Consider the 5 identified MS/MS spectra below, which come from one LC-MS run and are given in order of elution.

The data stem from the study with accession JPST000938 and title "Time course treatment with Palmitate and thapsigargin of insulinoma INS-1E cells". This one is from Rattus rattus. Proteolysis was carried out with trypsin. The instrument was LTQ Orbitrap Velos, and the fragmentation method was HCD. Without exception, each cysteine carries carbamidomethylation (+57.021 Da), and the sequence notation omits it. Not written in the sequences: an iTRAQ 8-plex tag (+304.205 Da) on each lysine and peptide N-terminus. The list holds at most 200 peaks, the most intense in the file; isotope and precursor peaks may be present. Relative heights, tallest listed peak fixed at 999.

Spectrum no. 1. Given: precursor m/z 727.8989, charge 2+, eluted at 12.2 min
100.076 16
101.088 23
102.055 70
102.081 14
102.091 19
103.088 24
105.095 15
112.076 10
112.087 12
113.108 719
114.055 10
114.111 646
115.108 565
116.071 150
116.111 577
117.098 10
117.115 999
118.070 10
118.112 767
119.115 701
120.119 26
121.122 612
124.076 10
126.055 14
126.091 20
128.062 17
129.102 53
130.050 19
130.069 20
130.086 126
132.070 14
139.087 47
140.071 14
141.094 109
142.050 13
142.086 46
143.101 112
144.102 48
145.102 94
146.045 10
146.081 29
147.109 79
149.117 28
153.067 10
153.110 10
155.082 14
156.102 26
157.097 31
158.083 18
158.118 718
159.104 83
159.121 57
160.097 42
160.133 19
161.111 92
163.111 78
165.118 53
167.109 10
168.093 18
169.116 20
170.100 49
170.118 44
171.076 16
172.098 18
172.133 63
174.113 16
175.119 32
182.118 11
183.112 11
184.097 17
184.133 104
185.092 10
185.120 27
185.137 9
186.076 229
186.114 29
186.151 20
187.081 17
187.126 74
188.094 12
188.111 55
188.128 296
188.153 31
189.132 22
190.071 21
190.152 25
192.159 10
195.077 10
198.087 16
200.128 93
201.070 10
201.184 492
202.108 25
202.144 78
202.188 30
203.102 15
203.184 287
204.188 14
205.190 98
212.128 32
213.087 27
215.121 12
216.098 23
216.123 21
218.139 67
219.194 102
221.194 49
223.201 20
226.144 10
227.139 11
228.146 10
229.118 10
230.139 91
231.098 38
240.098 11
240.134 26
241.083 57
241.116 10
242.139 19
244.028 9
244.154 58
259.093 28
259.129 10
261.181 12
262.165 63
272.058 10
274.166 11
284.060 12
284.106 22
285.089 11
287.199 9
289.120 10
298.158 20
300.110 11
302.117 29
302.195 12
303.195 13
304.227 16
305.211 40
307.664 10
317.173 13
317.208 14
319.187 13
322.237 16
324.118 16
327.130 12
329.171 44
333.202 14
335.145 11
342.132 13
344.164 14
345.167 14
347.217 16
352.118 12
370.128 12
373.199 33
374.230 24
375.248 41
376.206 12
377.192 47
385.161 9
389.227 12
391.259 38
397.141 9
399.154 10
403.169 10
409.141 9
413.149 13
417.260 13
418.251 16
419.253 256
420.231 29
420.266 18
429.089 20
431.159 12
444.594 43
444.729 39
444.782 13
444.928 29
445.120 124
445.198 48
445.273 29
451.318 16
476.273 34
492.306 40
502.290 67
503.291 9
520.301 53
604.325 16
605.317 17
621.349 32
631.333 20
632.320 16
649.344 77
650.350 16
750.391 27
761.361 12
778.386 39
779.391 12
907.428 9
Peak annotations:
* 419.25 = b1
* 520.30 = b2
* 649.34 = b3
* 778.39 = b4
* 907.43 = b5
* 502.29 = b2-H2O
* 631.33 = b3-H2O
* 632.32 = b3-NH3
* 761.36 = b4-NH3
* 391.26 = a1
* 492.31 = a2
* 621.35 = a3
* 750.39 = a4
* 102.06 = immonium E
* 305.21 = tag ion
* 113.11 = reporter ion
* 114.11 = reporter ion
* 115.11 = reporter ion
* 116.11 = reporter ion
* 117.12 = reporter ion
* 118.11 = reporter ion
* 119.12 = reporter ion
* 120.12 = reporter ion
* 121.12 = reporter ion
* 503.29 = b2-H2O iso1
* 650.35 = b3 iso1
* 779.39 = b4 iso1
Top candidate: NTEEEKP 0.90

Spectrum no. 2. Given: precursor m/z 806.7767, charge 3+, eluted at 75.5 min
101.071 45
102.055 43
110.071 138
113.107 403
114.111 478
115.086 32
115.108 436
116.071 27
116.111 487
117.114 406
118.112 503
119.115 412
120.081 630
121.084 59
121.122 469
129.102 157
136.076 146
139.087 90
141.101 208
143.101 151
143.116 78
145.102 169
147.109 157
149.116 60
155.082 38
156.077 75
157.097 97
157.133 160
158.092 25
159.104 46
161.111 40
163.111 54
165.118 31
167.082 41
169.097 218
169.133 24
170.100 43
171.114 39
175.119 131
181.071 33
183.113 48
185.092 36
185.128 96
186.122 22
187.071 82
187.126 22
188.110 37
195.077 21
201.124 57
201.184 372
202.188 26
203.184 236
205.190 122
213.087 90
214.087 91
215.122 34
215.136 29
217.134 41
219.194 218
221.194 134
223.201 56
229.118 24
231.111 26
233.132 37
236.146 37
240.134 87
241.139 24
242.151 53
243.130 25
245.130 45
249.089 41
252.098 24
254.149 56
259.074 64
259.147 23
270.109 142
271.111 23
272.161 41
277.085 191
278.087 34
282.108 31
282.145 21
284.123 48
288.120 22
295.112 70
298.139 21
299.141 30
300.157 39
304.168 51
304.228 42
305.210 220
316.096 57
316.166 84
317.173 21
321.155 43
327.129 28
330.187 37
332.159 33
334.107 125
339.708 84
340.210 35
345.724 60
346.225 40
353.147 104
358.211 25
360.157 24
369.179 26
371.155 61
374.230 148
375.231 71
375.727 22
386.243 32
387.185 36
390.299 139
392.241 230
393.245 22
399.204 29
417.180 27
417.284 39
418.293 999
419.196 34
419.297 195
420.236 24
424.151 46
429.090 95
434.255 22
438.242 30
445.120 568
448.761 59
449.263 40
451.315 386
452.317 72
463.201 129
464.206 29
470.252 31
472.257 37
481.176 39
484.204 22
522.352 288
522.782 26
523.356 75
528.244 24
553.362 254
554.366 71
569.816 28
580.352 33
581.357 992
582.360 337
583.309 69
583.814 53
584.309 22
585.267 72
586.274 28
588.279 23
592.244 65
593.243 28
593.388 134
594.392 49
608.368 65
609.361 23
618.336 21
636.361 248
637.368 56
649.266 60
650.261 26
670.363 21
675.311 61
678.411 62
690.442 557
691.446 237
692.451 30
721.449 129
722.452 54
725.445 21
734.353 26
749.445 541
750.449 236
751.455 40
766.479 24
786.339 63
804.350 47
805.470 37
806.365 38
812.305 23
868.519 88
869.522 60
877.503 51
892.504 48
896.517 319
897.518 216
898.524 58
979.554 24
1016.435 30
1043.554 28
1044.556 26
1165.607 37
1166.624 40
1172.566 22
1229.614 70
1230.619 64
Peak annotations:
* 451.32 = y1
* 522.35 = y2
* 593.39 = y3
* 690.44 = y4
* 345.72 = y4++
* 892.50 = y6
* 418.29 = b1
* 581.36 = b2
* 678.41 = b3
* 749.45 = b4
* 896.52 = b5
* 1043.55 = b6
* 1229.61 = b8
* 438.24 = y6-NH3++
* 979.55 = b6-CH4SO
* 1165.61 = b8-CH4SO
* 390.30 = a1
* 553.36 = a2
* 721.45 = a4
* 868.52 = a5
* 240.13 = internal PAA
* 242.15 = internal GIA
* 254.15 = internal ALS-H2O
* 272.16 = internal ALS
* 282.15 = internal EGI-H2O
* 284.12 = internal DPA
* 300.16 = internal EGI
* 316.10 = internal M[Oxidation]EG-H2O
* 316.17 = internal PAF
* 332.16 = internal YPA
* 334.11 = internal M[Oxidation]EG
* 371.16 = internal SDPA
* 387.19 = internal ALSD
* 424.15 = internal FM[Oxidation]E
* 463.20 = internal PAFM[Oxidation]
* 481.18 = internal FM[Oxidation]EG
* 592.24 = internal PAFM[Oxidation]E
* 649.27 = internal PAFM[Oxidation]EG
* 102.06 = immonium E
* 136.08 = immonium Y
* 305.21 = tag ion
* 113.11 = reporter ion
* 114.11 = reporter ion
* 115.11 = reporter ion
* 116.11 = reporter ion
* 117.11 = reporter ion
* 118.11 = reporter ion
* 119.12 = reporter ion
* 121.12 = reporter ion
* 241.14 = internal PAA iso1
* 317.17 = internal PAF iso1
* 346.23 = y4++ iso1
* 419.30 = b1 iso1
* 452.32 = y1 iso1
* 464.21 = internal PAFM[Oxidation] iso1
* 523.36 = y2 iso1
* 554.37 = a2 iso1
* 582.36 = b2 iso1
* 593.24 = internal PAFM[Oxidation]E iso1
* 594.39 = y3 iso1
* 650.26 = internal PAFM[Oxidation]EG iso1
* 691.45 = y4 iso1
* 692.45 = y4 iso2
* 722.45 = a4 iso1
* 750.45 = b4 iso1
* 751.46 = b4 iso2
* 869.52 = a5 iso1
* 897.52 = b5 iso1
* 898.52 = b5 iso2
* 1044.56 = b6 iso1
* 1166.62 = b8-CH4SO iso1
* 1230.62 = b8 iso1
Top candidate: LYPAFM[Oxidation]EGIALSDPAAK 0.99

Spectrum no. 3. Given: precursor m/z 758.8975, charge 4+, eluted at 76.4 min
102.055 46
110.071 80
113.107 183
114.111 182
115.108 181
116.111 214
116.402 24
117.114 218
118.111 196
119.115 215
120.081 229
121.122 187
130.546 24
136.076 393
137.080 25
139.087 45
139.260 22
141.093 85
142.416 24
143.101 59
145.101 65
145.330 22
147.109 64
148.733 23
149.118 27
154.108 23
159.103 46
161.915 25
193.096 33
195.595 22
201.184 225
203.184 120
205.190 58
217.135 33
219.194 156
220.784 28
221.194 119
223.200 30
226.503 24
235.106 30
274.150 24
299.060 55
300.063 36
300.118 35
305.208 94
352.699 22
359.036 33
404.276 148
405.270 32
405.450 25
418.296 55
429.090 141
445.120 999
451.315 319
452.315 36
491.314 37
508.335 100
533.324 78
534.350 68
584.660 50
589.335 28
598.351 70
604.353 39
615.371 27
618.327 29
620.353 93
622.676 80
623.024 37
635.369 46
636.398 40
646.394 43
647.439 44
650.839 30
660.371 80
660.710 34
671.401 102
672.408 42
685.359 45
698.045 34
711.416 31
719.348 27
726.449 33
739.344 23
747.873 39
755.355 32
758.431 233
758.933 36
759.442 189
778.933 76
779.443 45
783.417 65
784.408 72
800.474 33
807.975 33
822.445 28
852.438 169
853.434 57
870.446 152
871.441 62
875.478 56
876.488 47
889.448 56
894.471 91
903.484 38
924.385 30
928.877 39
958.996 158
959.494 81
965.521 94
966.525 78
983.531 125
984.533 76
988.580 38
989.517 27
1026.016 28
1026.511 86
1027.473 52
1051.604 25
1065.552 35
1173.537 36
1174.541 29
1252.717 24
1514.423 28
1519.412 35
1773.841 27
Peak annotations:
* 451.32 = y1
* 671.40 = y3
* 1065.55 = y7
* 404.28 = b1
* 491.31 = b2
* 620.35 = b3
* 783.42 = b4
* 870.45 = b5
* 983.53 = b6
* 903.48 = y5-H2O
* 852.44 = b5-H2O
* 965.52 = b6-H2O
* 300.12 = internal PSD
* 102.06 = immonium E
* 136.08 = immonium Y
* 305.21 = tag ion
* 113.11 = reporter ion
* 114.11 = reporter ion
* 115.11 = reporter ion
* 116.11 = reporter ion
* 117.11 = reporter ion
* 118.11 = reporter ion
* 119.12 = reporter ion
* 121.12 = reporter ion
* 137.08 = immonium Y iso1
* 452.32 = y1 iso1
* 672.41 = y3 iso1
* 853.43 = b5-H2O iso1
* 871.44 = b5 iso1
* 966.53 = b6-H2O iso1
* 984.53 = b6 iso1
Top candidate: VSEYSLPSDATGPFVLSGYSGYK 0.90

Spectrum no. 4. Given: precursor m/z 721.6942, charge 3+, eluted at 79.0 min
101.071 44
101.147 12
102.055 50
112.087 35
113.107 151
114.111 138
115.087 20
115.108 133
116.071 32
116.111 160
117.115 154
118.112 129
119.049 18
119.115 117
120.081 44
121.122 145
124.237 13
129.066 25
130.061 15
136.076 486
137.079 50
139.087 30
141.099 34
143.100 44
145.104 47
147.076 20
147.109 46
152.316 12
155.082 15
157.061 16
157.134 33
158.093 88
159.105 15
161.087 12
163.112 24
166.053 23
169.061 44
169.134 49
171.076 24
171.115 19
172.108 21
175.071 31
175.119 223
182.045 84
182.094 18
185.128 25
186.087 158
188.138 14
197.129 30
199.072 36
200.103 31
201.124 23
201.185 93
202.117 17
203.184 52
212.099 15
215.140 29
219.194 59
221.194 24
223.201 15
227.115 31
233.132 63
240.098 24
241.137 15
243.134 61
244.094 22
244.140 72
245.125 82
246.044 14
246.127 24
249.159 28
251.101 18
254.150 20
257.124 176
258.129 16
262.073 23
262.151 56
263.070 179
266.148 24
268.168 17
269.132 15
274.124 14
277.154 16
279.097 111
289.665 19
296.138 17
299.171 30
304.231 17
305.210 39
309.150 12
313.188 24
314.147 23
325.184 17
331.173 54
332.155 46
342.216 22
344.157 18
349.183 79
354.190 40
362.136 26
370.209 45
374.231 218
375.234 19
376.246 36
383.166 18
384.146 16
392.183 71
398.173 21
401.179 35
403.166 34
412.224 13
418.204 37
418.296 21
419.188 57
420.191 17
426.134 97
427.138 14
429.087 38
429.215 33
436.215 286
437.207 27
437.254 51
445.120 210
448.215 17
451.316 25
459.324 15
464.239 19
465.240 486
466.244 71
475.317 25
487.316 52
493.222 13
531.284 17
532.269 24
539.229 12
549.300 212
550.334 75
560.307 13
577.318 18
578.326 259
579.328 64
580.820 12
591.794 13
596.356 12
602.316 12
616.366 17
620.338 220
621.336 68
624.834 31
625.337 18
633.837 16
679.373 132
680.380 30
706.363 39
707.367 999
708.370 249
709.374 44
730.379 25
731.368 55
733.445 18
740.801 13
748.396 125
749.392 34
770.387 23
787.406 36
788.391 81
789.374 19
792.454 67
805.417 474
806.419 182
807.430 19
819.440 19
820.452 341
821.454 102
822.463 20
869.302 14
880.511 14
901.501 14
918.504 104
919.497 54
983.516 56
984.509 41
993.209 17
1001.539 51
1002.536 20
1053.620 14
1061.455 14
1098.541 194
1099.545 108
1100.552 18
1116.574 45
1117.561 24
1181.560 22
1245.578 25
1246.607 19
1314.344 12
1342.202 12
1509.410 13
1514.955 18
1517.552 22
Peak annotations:
* 175.12 = y1
* 262.15 = y2
* 349.18 = y3
* 436.22 = y4
* 549.30 = y5
* 620.34 = y6
* 748.40 = y7
* 805.42 = y8
* 918.50 = y9
* 465.24 = b1
* 578.33 = b2
* 707.37 = b3
* 820.45 = b4
* 983.52 = b5
* 1098.54 = b6
* 1245.58 = b7
* 158.09 = y1-NH3
* 244.14 = y2-H2O
* 245.13 = y2-NH3
* 331.17 = y3-H2O
* 332.16 = y3-NH3
* 418.20 = y4-H2O
* 419.19 = y4-NH3
* 531.28 = y5-H2O
* 532.27 = y5-NH3
* 266.15 = y5-H2O++
* 730.38 = y7-H2O
* 731.37 = y7-NH3
* 787.41 = y8-H2O
* 788.39 = y8-NH3
* 1001.54 = y10-CH4SO
* 1116.57 = y11-CH4SO
* 437.25 = a1
* 550.33 = a2
* 679.37 = a3
* 792.45 = a4
* 147.08 = internal SS-CO
* 157.06 = internal SS-H2O
* 157.13 = internal AI-CO
* 171.12 = internal IG
* 172.11 = internal QA-CO
* 175.07 = internal SS
* 185.13 = internal AI
* 186.09 = internal GQ
* 200.10 = internal QA
* 201.12 = internal IS
* 215.14 = internal LE-CO
* 243.13 = internal LE
* 249.16 = internal IY-CO
* 251.10 = internal YD-CO
* 257.12 = internal GQA
* 263.07 = internal DM[Oxidation]
* 277.15 = internal IY
* 279.10 = internal YD
* 299.17 = internal IGQ
* 313.19 = internal QAI
* 370.21 = internal IGQA
* 392.18 = internal IYD
* 426.13 = internal YDM[Oxidation]
* 101.07 = immonium Q
* 102.06 = immonium E
* 112.09 = immonium R-NH3
* 136.08 = immonium Y
* 305.21 = tag ion
* 113.11 = reporter ion
* 114.11 = reporter ion
* 115.11 = reporter ion
* 116.11 = reporter ion
* 117.12 = reporter ion
* 118.11 = reporter ion
* 119.12 = reporter ion
* 121.12 = reporter ion
* 137.08 = immonium Y iso1
* 246.13 = y2-NH3 iso1
* 258.13 = internal GQA iso1
* 420.19 = y4-NH3 iso1
* 427.14 = internal YDM[Oxidation] iso1
* 466.24 = b1 iso1
* 579.33 = b2 iso1
* 621.34 = y6 iso1
* 680.38 = a3 iso1
* 708.37 = b3 iso1
* 709.37 = b3 iso2
* 749.39 = y7 iso1
* 806.42 = y8 iso1
* 807.43 = y8 iso2
* 821.45 = b4 iso1
* 822.46 = b4 iso2
* 919.50 = y9 iso1
* 984.51 = b5 iso1
* 1002.54 = y10-CH4SO iso1
* 1099.55 = b6 iso1
* 1100.55 = b6 iso2
* 1117.56 = y11-CH4SO iso1
Top candidate: CLEIYDM[Oxidation]IGQAISSSR 0.99

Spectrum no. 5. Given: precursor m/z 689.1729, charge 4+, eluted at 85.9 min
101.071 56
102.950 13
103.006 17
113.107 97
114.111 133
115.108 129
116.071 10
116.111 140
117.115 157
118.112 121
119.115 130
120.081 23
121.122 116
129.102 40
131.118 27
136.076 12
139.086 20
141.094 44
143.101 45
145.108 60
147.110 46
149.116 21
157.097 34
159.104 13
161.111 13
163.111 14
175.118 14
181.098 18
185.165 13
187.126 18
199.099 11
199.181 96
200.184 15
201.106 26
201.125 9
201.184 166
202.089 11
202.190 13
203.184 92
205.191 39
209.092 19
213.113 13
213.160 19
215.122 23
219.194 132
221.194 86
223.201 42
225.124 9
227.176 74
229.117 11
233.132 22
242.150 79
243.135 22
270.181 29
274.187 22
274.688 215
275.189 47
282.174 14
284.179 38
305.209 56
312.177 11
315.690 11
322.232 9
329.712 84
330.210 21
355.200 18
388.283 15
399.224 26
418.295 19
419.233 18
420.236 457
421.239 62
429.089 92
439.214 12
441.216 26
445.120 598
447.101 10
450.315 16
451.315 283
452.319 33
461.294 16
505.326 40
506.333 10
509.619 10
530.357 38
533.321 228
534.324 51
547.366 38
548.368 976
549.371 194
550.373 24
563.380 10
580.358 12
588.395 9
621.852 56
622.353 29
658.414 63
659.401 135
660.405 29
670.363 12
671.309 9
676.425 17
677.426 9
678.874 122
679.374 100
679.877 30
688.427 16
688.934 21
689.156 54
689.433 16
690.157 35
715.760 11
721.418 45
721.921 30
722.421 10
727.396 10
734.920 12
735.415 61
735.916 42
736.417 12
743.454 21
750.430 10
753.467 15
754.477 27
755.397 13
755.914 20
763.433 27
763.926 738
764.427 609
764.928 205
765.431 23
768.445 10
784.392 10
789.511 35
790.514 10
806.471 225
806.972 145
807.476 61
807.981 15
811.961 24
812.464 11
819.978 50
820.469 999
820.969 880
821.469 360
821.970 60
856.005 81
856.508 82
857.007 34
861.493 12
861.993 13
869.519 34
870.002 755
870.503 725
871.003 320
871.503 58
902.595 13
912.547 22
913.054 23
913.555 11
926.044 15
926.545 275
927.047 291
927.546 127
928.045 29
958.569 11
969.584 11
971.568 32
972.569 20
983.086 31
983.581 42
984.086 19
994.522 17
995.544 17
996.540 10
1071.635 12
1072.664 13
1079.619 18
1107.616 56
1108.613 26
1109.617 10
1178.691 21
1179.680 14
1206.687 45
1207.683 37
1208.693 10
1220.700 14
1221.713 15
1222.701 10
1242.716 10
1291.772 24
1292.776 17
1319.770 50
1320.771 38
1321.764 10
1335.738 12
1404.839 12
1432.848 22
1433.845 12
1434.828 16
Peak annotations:
* 451.32 = y1
* 548.37 = y2
* 274.69 = y2++
* 676.43 = y3
* 789.51 = y4
* 902.60 = y5
* 420.24 = b1
* 533.32 = b2
* 743.45 = b4
* 971.57 = b6
* 621.85 = b8++
* 678.87 = b9++
* 735.42 = b10++
* 763.93 = b11++
* 820.47 = b12++
* 870.00 = b13++
* 926.55 = b14++
* 983.09 = b15++
* 530.36 = y2-H2O
* 658.41 = y3-H2O
* 659.40 = y3-NH3
* 670.36 = b9-NH3++
* 811.96 = b12-NH3++
* 861.49 = b13-NH3++
* 505.33 = a2
* 185.17 = internal LV-CO
* 199.18 = internal LL-CO
* 201.13 = internal LD-CO
* 213.16 = internal LV
* 227.18 = internal LL
* 229.12 = internal LD
* 242.15 = internal LQ
* 270.18 = internal GLV
* 101.07 = immonium Q
* 305.21 = tag ion
* 113.11 = reporter ion
* 114.11 = reporter ion
* 115.11 = reporter ion
* 116.11 = reporter ion
* 117.12 = reporter ion
* 118.11 = reporter ion
* 119.12 = reporter ion
* 121.12 = reporter ion
* 200.18 = internal LL-CO iso1
* 275.19 = y2++ iso1
* 421.24 = b1 iso1
* 452.32 = y1 iso1
* 506.33 = a2 iso1
* 534.32 = b2 iso1
* 549.37 = y2 iso1
* 550.37 = y2 iso2
* 622.35 = b8++ iso1
* 660.41 = y3-NH3 iso1
* 677.43 = y3 iso1
* 679.37 = b9++ iso1
* 679.88 = b9++ iso2
* 735.92 = b10++ iso1
* 736.42 = b10++ iso2
* 764.43 = b11++ iso1
* 764.93 = b11++ iso2
* 765.43 = b11++ iso3
* 790.51 = y4 iso1
* 812.46 = b12-NH3++ iso1
* 820.97 = b12++ iso1
* 821.47 = b12++ iso2
* 821.97 = b12++ iso3
* 861.99 = b13-NH3++ iso1
* 870.50 = b13++ iso1
* 871.00 = b13++ iso2
* 871.50 = b13++ iso3
* 927.05 = b14++ iso1
* 927.55 = b14++ iso2
* 928.05 = b14++ iso3
* 972.57 = b6 iso1
* 983.58 = b15++ iso1
* 984.09 = b15++ iso2
Top candidate: DIPLLDRDNIGLVLLLQPK 0.99